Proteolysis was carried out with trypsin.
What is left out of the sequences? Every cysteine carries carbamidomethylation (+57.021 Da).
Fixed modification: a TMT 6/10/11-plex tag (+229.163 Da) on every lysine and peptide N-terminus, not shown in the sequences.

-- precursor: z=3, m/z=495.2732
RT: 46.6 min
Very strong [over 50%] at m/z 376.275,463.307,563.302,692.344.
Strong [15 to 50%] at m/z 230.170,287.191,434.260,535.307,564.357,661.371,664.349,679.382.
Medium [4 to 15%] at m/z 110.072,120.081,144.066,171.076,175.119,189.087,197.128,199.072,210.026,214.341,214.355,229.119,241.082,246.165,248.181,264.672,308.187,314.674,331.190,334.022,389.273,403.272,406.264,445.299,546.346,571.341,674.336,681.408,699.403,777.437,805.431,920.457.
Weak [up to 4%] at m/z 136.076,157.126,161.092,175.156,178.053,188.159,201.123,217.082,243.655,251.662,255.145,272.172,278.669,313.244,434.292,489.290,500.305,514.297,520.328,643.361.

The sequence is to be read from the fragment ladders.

The precursor sits at m/z 495.2732 with charge 3+, so the neutral mass is 1482.798 Da.

Here is the y series, read from the C-terminus and starting from water plus a proton (19.018):
y1 376.275: +357.257 = K(+229.16)
y2 463.307: +87.032 = S
y3 564.357: +101.050 = T
y4 679.382: +115.025 = D
Going from the last y ion to the whole peptide (MH+): 804.42 = an unresolved gap

Reading the b ions from the N-terminus, with a proton (1.007) as the start:
b1 287.191: +286.184 = G with the terminal +229.16
b2 434.260: +147.069 = F
b3 563.302: +129.042 = E
b4 692.344: +129.042 = E
b5 805.431: +113.087 = L/I
b6 920.457: +115.026 = D
Gap between the last b ion and the whole peptide (MH+, less water): 545.34 = an unresolved gap

The peptide in the match is GFEELDTSK, at 1482.797 Da by calculation. The ladders do not distinguish L from I.

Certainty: firm, 99%
Annotation: 376.275 = y1, 463.307 = y2, 564.357 = y3, 679.382 = y4, 287.191 = b1, 434.260 = b2, 563.302 = b3, 692.344 = b4, 805.431 = b5, 920.457 = b6, 445.299 = y2-18, 546.346 = y3-18, 661.371 = y4-18, 331.190 = y4-18(2+), 674.336 = b4-18, 406.264 = a2, 535.307 = a3, 664.349 = a4, 777.437 = a5, 161.092 = internal TS-28, 171.076 = internal TS-18, 189.087 = internal TS, 199.072 = internal DT-18, 201.123 = internal LD-28, 217.082 = internal DT, 229.119 = internal LD, 120.081 = imm. F, 230.170 = intact tag